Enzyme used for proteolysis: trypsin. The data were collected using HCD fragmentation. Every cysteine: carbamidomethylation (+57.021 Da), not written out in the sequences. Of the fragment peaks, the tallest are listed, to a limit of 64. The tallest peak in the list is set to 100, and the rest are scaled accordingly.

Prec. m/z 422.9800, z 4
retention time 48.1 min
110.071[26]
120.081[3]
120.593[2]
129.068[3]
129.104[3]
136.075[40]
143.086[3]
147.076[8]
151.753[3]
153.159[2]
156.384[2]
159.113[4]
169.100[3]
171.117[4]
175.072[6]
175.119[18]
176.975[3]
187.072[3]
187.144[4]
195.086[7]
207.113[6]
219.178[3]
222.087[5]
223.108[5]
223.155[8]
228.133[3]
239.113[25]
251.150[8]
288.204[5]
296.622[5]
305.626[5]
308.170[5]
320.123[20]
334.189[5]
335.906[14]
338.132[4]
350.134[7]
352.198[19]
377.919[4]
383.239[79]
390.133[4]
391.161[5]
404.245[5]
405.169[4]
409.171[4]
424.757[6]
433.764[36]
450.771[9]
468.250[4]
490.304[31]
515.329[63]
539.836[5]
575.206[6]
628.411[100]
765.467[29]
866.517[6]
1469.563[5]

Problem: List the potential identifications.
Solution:
#1 SSYADSVLTHLNLLR (prob. 99%)

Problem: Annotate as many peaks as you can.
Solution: immonium H at 110.071; immonium Y at 136.075; a2 at 147.076; b2 at 175.072; y1 at 175.119; internal AD at 187.072; internal HL-CO at 223.155; internal LN at 228.133; internal TH at 239.113; internal HL at 251.150; y2 at 288.204; b3-H2O at 320.123; internal LTH-H2O at 334.189; b3 at 338.132; internal YAD at 350.134; internal LTH at 352.198; y6^2 at 383.239; b4-H2O at 391.161; b4 at 409.171; y7-H2O^2 at 424.757; y7^2 at 433.764; y8^2 at 490.304; y4 at 515.329; y9^2 at 539.836; y5 at 628.411; y6 at 765.467; y7 at 866.517

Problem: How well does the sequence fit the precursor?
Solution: Taking 422.9796 as the calculated m/z, the error equals +0.9 ppm.

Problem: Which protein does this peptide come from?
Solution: Ectoderm-neural cortex protein 1 (ENC1, O14682), residues 26 to 40.